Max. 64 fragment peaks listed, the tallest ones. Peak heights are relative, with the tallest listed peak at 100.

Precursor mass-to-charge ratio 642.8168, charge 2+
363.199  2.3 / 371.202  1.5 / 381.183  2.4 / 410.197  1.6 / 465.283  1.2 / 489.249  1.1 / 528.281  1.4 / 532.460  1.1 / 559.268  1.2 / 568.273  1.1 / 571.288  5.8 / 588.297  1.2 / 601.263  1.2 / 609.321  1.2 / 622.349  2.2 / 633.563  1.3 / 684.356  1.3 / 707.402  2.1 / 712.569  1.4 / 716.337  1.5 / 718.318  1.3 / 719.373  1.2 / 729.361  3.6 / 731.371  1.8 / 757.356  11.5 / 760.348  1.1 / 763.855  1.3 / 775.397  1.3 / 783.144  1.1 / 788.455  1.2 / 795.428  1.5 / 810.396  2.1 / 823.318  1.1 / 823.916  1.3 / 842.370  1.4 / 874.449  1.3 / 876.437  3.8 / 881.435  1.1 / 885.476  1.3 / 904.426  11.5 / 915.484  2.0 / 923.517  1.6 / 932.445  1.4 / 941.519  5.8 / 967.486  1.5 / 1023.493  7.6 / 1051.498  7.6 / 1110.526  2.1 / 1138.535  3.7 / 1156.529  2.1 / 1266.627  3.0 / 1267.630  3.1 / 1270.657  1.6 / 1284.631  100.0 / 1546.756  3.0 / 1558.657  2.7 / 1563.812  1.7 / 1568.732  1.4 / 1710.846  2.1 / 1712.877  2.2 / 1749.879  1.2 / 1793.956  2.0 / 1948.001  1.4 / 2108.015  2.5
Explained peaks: [(528.281, "y4"), (371.202, "b3"), (571.288, "b5"), (757.356, "b6"), (904.426, "b7"), (1051.498, "b8"), (1138.535, "b9"), (363.199, "y3-H2O"), (1110.526, "y9-H2O"), (876.437, "a7"), (1284.631, "prec")]
Leading candidate: RDVEAWFFSK (prob. 0.99)
Modified residues: none | Chemical formula: C61H85N15O16 | Theoretical neutral mass: 1283.6299 Da | Precursor error: -8.4 ppm | Explained intensity: 61% | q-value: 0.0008 | Protein match: Keratin, type I cytoskeletal 15 (KRT15, P19012) | Position in protein: 291-300 | Neutral mass: 1283.619 Da | Stretches of unproven order: R1-V3, E4-A5

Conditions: The sample comes from Homo sapiens. Sample details: material: esophageal biopsy. The protease here was trypsin. The data come from timsTOF Pro 2.